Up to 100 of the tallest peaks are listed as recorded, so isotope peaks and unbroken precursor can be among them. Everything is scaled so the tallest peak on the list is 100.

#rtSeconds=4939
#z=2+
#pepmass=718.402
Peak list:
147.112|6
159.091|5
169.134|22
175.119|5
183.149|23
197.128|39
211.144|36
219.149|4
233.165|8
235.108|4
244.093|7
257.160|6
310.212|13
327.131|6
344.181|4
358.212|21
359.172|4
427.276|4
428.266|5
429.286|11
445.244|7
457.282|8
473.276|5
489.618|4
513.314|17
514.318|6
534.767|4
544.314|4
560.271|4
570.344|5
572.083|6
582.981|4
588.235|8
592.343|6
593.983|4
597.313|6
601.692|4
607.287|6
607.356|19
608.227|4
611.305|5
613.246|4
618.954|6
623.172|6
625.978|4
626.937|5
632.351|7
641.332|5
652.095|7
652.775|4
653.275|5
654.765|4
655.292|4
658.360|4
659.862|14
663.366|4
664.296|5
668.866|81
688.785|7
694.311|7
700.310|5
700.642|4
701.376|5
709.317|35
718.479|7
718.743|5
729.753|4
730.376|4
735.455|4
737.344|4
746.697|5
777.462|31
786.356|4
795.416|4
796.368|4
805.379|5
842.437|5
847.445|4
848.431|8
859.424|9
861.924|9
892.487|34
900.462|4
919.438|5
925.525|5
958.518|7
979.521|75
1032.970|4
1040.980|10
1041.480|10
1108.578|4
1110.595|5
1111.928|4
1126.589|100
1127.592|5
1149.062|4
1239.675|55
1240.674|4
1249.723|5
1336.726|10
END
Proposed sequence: VPLFSDGLFATLR
Confidence in the match: 0.99
Modifications: none
Molecular formula: C68H106N16O18
Share of listed intensity explained: 60%
Bond coverage: 8 of 12
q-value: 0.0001
Protein: Sec1 family protein (TGME49_295000, A0A125YMM9)
Neutral mass: 1434.789 Da
Residues whose order the peaks leave open: G7-L8, F9-L12
Explained peaks: 169.134 (a2), 175.119 (y1), 183.149 (int(PL-CO)), 197.128 (b2), 211.144 (int(PL)), 235.108 (int(FS)), 310.212 (b3), 358.212 (int(PLF)), 429.286 (a4), 445.244 (int(PLFS)), 457.282 (b4), 544.314 (b5), 560.271 (int(PLFSD)), 607.356 (y5), 641.332 (b6-H2O), 659.862 (y12-H2O++), 668.866 (y12++), 777.462 (y7), 892.487 (y8), 979.521 (y9), 1108.578 (y10-H2O), 1126.589 (y10), 1127.592 (y10 isotope), 1239.675 (y11), 1240.674 (y11 isotope), 1336.726 (y12)

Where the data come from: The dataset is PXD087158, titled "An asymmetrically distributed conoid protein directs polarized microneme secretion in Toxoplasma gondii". Derived from Toxoplasma gondii ME49. Recorded for this sample: extract: streptavidin enrichment of biotinylated proteins, in-gel tryptic digest. Proteins were proteolysed with trypsin.